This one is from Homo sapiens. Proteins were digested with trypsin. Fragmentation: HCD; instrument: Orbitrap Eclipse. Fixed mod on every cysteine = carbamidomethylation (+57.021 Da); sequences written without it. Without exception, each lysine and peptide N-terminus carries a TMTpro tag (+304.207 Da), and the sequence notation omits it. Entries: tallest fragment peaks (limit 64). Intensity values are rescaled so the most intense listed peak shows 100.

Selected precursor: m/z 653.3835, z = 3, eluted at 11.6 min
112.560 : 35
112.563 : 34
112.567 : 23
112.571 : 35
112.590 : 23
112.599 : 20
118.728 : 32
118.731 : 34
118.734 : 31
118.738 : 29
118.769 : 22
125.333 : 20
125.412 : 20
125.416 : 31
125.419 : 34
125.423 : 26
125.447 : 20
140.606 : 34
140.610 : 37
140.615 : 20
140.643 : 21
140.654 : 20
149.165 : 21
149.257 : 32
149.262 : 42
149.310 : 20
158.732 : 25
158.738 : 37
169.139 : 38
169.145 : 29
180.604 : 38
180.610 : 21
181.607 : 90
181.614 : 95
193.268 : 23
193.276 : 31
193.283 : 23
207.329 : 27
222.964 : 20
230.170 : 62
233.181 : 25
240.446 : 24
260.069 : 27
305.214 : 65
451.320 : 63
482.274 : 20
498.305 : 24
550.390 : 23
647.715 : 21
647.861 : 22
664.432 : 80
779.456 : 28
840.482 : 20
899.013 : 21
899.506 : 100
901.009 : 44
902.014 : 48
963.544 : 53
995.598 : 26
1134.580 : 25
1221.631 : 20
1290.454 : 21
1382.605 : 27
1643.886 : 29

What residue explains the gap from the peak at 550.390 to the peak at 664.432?
A residue mass of 114.043, that of asparagine (N), matches the observed gap of 114.042.

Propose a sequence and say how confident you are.
KEEPSN[+0.9840]NVK
Match confidence: firm

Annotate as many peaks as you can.
whole tag (305.214), y1 (451.320), y6²⁺ (482.274), b3²⁺ (498.305), y2 (550.390), parent-NH3³⁺ (647.715), b6²⁺ (647.861), y3 (664.432), y4 (779.456), y6 (963.544), b3 (995.598), y8 (1221.631)

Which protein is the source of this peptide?
Importin subunit beta-1 (KPNB1, Q14974), residues 183 to 191.

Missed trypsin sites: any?
Count: 1. Location: after K1.

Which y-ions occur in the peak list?
y1, y2, y3, y4, y6 and y8.

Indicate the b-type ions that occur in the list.
b3 and b6.